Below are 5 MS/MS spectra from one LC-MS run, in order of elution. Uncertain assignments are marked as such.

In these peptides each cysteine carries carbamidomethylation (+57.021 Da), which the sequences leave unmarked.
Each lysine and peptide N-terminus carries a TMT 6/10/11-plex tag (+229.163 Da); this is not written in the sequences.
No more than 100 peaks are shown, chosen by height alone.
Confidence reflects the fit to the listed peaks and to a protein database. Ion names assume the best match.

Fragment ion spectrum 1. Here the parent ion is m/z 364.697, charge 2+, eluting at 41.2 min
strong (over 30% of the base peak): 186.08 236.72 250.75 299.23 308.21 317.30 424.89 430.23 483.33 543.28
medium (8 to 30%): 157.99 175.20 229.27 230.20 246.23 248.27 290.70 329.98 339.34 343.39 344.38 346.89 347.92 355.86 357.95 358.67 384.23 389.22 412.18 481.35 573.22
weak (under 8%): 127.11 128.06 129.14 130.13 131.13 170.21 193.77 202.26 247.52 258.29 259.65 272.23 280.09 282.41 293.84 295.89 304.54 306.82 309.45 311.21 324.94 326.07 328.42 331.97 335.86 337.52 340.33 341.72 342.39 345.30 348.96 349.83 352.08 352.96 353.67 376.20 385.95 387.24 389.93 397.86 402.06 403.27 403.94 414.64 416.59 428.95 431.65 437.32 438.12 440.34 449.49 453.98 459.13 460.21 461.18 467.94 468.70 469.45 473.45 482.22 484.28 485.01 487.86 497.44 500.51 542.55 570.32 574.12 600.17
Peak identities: none made
Proposed sequence: unassigned

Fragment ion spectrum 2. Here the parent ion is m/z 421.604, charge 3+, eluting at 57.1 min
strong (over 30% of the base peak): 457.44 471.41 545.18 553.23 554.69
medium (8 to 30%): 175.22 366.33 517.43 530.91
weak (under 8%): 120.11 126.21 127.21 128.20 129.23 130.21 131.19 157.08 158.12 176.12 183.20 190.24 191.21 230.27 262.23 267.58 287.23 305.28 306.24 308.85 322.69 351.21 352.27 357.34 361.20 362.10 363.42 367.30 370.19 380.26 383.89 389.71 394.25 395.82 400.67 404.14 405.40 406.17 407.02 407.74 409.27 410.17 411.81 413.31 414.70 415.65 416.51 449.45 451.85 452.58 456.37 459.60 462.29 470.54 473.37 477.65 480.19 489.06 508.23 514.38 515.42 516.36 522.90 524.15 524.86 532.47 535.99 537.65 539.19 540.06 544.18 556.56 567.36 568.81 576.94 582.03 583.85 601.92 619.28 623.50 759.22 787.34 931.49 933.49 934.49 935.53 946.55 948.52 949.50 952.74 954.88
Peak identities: 175.22: y1; 532.47: y4; 619.28: y5; 322.69: b2 2+; 366.33: b3 2+; 471.41: b5 2+; 545.18: b6 2+; 158.12: y1-NH3
Proposed sequence: GKSPIFR, very likely, 95%
Molecular formula: C53[13C]8H101N13[15N]2O13; Protein: 60S ribosomal protein L8-3 (PAPYR_2809, A0ABQ8UP62)

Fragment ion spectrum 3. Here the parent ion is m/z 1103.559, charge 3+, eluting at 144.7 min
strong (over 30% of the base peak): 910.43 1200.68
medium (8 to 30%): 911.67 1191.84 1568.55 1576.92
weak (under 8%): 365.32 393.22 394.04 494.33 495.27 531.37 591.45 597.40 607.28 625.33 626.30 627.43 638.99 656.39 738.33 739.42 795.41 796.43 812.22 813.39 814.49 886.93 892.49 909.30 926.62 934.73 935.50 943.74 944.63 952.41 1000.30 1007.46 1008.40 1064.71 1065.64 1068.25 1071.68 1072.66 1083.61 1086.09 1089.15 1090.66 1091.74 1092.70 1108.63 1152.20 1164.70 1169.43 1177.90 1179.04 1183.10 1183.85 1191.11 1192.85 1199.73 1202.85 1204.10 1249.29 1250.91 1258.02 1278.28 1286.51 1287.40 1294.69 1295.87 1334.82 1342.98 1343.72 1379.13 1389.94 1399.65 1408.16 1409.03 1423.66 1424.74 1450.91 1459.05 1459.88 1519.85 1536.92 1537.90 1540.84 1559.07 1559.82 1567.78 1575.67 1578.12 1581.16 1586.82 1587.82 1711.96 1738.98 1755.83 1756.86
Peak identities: none made
Proposed sequence: unidentified

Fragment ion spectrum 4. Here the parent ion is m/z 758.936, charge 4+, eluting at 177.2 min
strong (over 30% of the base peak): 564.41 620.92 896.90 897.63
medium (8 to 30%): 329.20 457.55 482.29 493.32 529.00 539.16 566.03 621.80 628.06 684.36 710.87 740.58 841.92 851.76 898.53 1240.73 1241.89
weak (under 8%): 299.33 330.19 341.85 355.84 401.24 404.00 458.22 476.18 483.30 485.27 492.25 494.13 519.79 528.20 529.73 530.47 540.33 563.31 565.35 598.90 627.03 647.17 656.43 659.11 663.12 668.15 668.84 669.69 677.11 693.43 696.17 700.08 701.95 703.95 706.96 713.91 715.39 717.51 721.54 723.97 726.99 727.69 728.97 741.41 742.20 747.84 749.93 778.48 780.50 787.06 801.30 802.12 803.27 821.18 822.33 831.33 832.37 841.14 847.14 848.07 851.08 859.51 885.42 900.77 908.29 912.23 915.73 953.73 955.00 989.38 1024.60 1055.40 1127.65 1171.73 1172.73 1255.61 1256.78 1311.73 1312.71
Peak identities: 482.29: y4; 539.16: y5; 896.90: y18 2+; 801.30: b5; 493.32: b7 2+; 529.00: b8 2+; 1127.65: b9; 564.41: b9 2+; 1240.73: b10; 620.92: b10 2+; 483.30: y4 isotope; 540.33: y5 isotope; 1241.89: b10 isotope
Proposed sequence: ALCNLIAAALPPPALPPALAEAEGPPLR, very likely, 90%
Molecular formula: C136[13C]4H231N34[15N]O37S; Protein: Sentrin-specific protease 2 (PAPYR_9456, A0ABQ8U8B2)

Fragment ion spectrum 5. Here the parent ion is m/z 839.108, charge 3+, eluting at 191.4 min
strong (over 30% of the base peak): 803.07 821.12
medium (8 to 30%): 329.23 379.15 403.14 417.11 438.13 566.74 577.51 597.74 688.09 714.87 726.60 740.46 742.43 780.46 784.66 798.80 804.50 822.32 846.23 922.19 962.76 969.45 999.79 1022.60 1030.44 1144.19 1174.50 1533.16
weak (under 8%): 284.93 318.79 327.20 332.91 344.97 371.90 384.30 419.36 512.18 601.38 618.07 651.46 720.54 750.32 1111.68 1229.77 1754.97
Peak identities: none made
Proposed sequence: no reliable match

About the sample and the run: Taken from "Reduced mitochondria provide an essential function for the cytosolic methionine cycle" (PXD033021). The origin of the sample is Paratrimastix pyriformis. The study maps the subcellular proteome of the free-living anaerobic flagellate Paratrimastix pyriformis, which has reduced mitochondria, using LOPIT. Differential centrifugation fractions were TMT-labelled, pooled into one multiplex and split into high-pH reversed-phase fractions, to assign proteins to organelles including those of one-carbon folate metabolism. Experimental condition: material: cells; tmt channels: differential centrifugation subcellular fractions (LOPIT). The protein sample was treated with trypsin for digestion. Acquired on Orbitrap Fusion with CID. The fragment scans are low resolution (about ±0.5 m/z).